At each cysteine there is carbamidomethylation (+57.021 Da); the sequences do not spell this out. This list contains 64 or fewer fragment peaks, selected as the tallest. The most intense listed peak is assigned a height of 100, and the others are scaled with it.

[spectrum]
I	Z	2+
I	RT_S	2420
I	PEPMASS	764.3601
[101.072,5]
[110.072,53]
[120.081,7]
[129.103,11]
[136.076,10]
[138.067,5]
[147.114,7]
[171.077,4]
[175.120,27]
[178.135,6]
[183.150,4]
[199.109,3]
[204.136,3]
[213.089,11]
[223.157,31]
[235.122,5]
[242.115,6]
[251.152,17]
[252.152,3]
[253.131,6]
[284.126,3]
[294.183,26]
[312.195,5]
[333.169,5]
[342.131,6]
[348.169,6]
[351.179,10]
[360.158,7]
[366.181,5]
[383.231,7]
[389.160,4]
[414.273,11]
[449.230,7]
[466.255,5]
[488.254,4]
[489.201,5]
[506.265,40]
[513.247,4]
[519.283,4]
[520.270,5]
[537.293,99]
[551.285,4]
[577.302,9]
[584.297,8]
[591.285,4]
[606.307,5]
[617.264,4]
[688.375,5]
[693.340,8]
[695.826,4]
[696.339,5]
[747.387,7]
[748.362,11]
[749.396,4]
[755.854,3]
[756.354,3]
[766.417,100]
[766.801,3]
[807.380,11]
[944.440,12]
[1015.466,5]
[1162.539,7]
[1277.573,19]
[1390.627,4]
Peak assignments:
- 175.120: y1 +R
- 606.307: y6
- 693.340: y7 +S
- 807.380: y8 +N
- 944.440: y9 +H
- 1015.466: y10 +A
- 1162.539: y11 +F
- 1277.573: y12 +D
- 695.826: y13 2+ +I
- 251.152: b2 +HI
- 366.181: b3 +D
- 513.247: b4 +F
- 584.297: b5 +A
- 348.169: b3-H2O
- 223.157: a2
- 755.854: parent-NH3 2+
- 110.072: imm H
- 120.081: imm F
- 136.076: imm Y
- 756.354: parent-NH3 2+ 13C
Call: HIDFAHNSPYGGGR (99%)
Mods: none
Elemental formula: C67H94N22O20
Monoisotopic mass: 1526.7015 Da
Mass error: +2.7 ppm
Intensity explained: 33%
Bonds covered: 9 of 13
From protein: Small ribosomal subunit protein uS4 (RPS9B, A0A1D8PGY8)
Location: 155-168
Protein's organism: Candida albicans
Neutral mass: 1526.706 Da

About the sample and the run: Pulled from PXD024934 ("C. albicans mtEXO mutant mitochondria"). Sample: Candida albicans. Sample details: material: isolated mitochondria; extract: FASP trypsin digest. The peptides come from proteins digested with trypsin. The peptide ions were fragmented by HCD; the mass spectrometer was LTQ Orbitrap Elite.